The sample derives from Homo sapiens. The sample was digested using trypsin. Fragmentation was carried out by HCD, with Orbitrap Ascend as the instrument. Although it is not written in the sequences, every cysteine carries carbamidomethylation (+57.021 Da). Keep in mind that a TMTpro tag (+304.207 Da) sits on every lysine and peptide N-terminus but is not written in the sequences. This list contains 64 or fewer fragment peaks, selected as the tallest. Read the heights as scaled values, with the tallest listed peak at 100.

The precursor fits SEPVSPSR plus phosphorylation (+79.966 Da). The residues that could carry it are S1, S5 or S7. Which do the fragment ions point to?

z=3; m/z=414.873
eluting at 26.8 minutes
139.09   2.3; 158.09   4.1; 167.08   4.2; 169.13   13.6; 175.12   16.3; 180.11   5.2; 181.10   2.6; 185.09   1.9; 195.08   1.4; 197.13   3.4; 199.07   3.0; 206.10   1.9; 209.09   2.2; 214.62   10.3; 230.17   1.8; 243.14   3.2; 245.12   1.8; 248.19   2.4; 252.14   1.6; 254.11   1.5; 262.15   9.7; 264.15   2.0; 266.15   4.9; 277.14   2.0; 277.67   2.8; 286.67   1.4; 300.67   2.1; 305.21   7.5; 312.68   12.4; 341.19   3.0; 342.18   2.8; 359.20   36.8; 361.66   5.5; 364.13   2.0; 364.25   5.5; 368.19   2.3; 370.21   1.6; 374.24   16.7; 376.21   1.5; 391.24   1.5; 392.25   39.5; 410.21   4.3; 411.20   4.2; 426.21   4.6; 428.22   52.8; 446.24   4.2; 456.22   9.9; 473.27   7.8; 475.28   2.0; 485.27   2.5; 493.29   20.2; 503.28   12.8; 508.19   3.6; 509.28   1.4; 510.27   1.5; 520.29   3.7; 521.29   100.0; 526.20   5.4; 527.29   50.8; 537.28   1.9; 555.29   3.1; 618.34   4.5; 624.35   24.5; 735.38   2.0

Localized to S5: SEPVS(+79.97)PSR. y3^2 at 180.11, y2 at 262.15 and y3 at 359.20 can be explained by S5 but not by S7. y6^2 at 361.66, b1 at 392.25 and b2 at 521.29: consistent with S5, not with S1.

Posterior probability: 99%
Matched peaks: 158.09 -> y1-NH3, 167.08 -> PS-H2O internal, 169.13 -> PV-CO internal, 175.12 -> y1, 180.11 -> y3^2, 185.09 -> PS internal, 197.13 -> PV internal, 214.62 -> y4-H3PO4^2, 245.12 -> y2-NH3, 262.15 -> y2, 264.15 -> y5-H3PO4^2, 305.21 -> whole tag, 312.68 -> y6-H3PO4^2, 341.19 -> y3-H2O, 342.18 -> y3-NH3, 359.20 -> y3, 361.66 -> y6^2, 364.13 -> PVS(+79.97) internal, 364.25 -> a1, 392.25 -> b1, 428.22 -> y4-H3PO4, 493.29 -> a2, 503.28 -> b2-H2O, 508.19 -> y4-H2O, 521.29 -> b2, 526.20 -> y4, 527.29 -> y5-H3PO4, 618.34 -> b3, 624.35 -> y6-H3PO4